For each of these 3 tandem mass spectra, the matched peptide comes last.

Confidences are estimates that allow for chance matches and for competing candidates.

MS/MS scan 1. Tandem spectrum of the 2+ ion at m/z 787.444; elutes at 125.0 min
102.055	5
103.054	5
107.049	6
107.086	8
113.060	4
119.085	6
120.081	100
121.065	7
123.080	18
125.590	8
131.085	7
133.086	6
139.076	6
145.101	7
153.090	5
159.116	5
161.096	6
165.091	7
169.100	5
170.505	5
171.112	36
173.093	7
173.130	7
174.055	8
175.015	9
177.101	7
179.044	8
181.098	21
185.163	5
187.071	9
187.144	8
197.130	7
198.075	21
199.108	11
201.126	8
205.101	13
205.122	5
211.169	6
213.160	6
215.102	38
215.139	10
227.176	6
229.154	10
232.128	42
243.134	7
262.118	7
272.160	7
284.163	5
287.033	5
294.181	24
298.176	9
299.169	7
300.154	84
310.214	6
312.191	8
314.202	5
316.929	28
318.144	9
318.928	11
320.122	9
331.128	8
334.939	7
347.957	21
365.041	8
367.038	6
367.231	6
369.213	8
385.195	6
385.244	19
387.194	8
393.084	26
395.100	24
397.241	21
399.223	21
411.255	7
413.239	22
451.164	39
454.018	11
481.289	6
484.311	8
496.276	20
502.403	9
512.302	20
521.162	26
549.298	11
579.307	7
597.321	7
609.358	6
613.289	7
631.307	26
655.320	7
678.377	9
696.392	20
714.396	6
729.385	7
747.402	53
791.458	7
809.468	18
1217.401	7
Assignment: LGEIVTTIPTIGFNV (confident, 99%)
Matched intensity: 42% | Specificity: one end was not made by the enzyme | Order not fixed by the main ion series: L1-G2, P9-T10, I11-F13, N14-V15
Ions assigned: 232.128 y(2); 549.298 y(5); 747.402 y(7); 171.112 b(2); 300.154 b(3); 413.239 b(4); 512.302 b(5); 714.396 b(7); 215.102 y(2)-NH3; 729.385 y(7)-H2O; 696.392 b(7)-H2O; 809.468 b(8)-H2O; 272.160 a(3); 385.244 a(4); 484.311 a(5); 294.181 internal TIP-H2O; 312.191 internal TIP; 369.213 internal PTIG; 399.223 internal GEIV; 102.055 immonium E; 120.081 immonium F

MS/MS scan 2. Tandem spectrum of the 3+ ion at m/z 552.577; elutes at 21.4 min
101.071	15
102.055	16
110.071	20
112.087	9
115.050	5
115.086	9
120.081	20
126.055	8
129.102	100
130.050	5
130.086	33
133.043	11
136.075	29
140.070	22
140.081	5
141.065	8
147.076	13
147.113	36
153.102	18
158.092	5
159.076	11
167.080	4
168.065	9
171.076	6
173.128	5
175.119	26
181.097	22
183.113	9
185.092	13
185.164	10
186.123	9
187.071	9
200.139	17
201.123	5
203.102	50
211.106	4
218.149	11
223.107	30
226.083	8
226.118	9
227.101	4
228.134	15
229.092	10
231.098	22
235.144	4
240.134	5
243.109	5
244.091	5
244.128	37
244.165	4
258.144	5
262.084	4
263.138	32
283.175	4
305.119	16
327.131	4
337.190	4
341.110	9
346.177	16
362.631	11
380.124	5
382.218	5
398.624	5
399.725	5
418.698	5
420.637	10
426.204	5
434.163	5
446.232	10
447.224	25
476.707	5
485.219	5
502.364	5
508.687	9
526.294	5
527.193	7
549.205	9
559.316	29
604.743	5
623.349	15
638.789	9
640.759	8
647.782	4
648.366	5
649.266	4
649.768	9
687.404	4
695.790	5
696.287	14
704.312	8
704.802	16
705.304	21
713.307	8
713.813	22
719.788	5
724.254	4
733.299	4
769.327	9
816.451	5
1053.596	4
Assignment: TENLNDDEKLNNAK with a calcium ion in place of two protons (+37.947 Da) (unlocalised) (probable, 90%)
Ions assigned: 147.113 y(1); 218.149 y(2); 446.232 y(4); 559.316 y(5); 687.404 y(6); 816.451 y(7); 485.219 y(8)²⁺; 713.307 y(12)²⁺; 231.098 b(2); 549.205 b(9)²⁺; 719.788 b(12)²⁺; 129.102 y(1)-H2O; 130.086 y(1)-NH3; 200.139 y(2)-H2O; 201.123 y(2)-NH3; 399.725 y(7)-H2O²⁺; 476.707 y(8)-NH3²⁺; 647.782 y(11)-NH3²⁺; 704.312 y(12)-H2O²⁺; 704.802 y(12)-NH3²⁺; 769.327 y(13)-NH3²⁺; 327.131 b(3)-H2O; 203.102 a(2); 102.055 immonium E; 705.304 y(12)-NH3²⁺+i

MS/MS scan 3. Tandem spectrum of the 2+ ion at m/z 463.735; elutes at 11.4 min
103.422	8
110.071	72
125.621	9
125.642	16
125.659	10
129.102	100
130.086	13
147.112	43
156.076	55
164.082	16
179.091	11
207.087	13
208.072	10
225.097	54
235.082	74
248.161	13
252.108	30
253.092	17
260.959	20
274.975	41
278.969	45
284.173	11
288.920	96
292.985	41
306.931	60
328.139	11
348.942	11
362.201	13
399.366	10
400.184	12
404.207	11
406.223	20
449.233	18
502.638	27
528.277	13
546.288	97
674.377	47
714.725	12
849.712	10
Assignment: DHKPSNTK (confident, 99%)
Matched intensity: 51% | Specificity: one end was not made by the enzyme | Order not fixed by the main ion series: none
Ions assigned: 147.112 y(1); 248.161 y(2); 362.201 y(3); 449.233 y(4); 546.288 y(5); 674.377 y(6); 406.223 y(7)²⁺; 253.092 b(2); 129.102 y(1)-H2O; 130.086 y(1)-NH3; 528.277 y(5)-H2O; 235.082 b(2)-H2O; 225.097 a(2); 400.184 internal PSNT; 110.071 immonium H

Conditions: Species in the dataset: Mycobacterium tuberculosis and Homo sapiens. The sample was digested using trypsin. The instrument in this experiment was Q Exactive; ions were fragmented by HCD.